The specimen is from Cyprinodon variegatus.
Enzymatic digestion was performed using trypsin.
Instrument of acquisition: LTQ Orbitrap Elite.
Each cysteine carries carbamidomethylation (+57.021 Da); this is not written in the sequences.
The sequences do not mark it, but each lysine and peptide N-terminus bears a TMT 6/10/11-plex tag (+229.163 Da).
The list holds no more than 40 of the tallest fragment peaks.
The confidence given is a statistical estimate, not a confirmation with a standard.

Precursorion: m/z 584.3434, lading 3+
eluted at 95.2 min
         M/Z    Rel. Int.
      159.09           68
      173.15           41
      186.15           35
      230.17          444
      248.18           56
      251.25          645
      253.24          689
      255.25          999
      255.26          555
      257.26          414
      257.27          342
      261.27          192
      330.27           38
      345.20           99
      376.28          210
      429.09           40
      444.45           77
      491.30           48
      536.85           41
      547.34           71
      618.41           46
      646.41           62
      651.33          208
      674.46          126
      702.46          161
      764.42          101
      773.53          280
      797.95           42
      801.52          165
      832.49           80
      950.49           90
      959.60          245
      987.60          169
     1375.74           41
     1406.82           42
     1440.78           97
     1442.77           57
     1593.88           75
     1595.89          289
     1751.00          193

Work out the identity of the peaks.
376.28 y(1) +K
491.30 y(2) +D
651.33 y(3) +C
764.42 y(4) +I
950.49 y(5) +W
1406.82 y(7) +KV
345.20 b(1) +D
702.46 b(2) +K
801.52 b(3) +V
987.60 b(4) +W
1375.74 b(7) +ICD
674.46 a(2)
773.53 a(3)
959.60 a(4)
1751.00 precursor
159.09 W immonium
230.17 intact tag

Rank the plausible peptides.
DKVWICDK
How sure: almost certain, 99%

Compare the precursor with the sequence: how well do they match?
The mass error is +1.6 ppm, as the calculated m/z is 584.3425.

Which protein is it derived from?
Xaa-Pro aminopeptidase 1 (A0A3Q2EIP7), residues 295 to 302 (other genes whose proteins hold it: 2).

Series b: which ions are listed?
b1, b2, b3, b4 and b7.